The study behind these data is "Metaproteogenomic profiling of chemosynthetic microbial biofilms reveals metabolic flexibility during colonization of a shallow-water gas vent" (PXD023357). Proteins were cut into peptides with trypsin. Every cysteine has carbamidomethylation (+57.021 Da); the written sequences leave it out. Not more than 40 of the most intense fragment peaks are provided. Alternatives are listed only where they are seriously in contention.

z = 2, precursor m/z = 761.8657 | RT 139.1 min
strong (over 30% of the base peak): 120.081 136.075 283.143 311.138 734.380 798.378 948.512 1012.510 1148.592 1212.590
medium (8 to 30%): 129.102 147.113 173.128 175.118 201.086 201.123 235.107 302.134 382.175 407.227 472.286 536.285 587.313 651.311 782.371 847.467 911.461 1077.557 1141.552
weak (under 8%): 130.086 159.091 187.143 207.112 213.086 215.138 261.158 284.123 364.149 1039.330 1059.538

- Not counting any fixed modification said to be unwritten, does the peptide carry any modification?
  Yes. Reportable: oxidation on M10.

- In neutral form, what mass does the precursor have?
  Take the m/z, subtract 1.00728, multiply what remains by 2, and you get 1521.717 Da.

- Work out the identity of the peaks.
  175.12 y1; 536.29 y4; 651.31 y5; 798.38 y6; 911.46 y7; 1012.51 y8; 1141.55 y9; 1212.59 y10; 311.14 b2; 382.18 b3; 472.29 y4-CH4SO; 587.31 y5-CH4SO; 734.38 y6-CH4SO; 847.47 y7-CH4SO; 948.51 y8-CH4SO; 1077.56 y9-CH4SO; 1148.59 y10-CH4SO; 283.14 a2; 187.14 internal TL-CO; 201.09 internal AE; 207.11 internal YA-CO; 215.14 internal TL; 235.11 internal YA; 261.16 internal LF; 284.12 internal AET-H2O; 302.13 internal AET; 364.15 internal YAE; 120.08 Imm-F; 136.08 Imm-Y

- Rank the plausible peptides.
  FYAETLFDLM(ox)TR (99%)

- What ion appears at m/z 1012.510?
  For m/z 1012.510, the assignment is y8: the last 8 residues (TLFDLMTR), charge 1+.

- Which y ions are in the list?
  y1, y4, y5, y6, y7, y8, y9 and y10.

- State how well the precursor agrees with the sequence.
  Against the calculated m/z of 761.8660, the error is -0.3 ppm.